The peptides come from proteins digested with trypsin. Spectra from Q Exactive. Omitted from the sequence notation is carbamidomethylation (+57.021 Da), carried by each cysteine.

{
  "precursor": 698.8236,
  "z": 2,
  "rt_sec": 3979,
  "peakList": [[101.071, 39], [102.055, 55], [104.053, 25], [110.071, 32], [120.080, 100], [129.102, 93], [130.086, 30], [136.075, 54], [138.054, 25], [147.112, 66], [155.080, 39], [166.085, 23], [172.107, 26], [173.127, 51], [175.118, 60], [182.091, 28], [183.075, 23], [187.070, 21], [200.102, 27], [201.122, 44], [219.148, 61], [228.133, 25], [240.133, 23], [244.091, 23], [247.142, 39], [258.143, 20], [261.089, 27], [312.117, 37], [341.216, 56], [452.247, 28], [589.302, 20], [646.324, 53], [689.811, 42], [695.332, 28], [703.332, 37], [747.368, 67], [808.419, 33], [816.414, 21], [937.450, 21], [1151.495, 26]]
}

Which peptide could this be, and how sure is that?
QAEMELNETGFK 99%

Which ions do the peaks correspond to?
101.07 is a1; 102.06 is E immonium; 104.05 is M immonium; 120.08 is F immonium; 129.10 is y1-H2O; 130.09 is y1-NH3; 147.11 is y1; 172.11 is a2; 182.09 is b2-H2O; 183.08 is b2-NH3; 200.10 is b2; 312.12 is b3-NH3; 452.25 is y4; 689.81 is precursor-H2O++; 695.33 is y6; 808.42 is y7; 937.45 is y8

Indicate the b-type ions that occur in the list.
b2.

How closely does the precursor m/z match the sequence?
The theoretical m/z is 698.8243, which gives an error of -1.0 ppm.

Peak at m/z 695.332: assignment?
That's y6 at m/z 695.332, in other words the last 6 residues (NETGFK), charge 1+.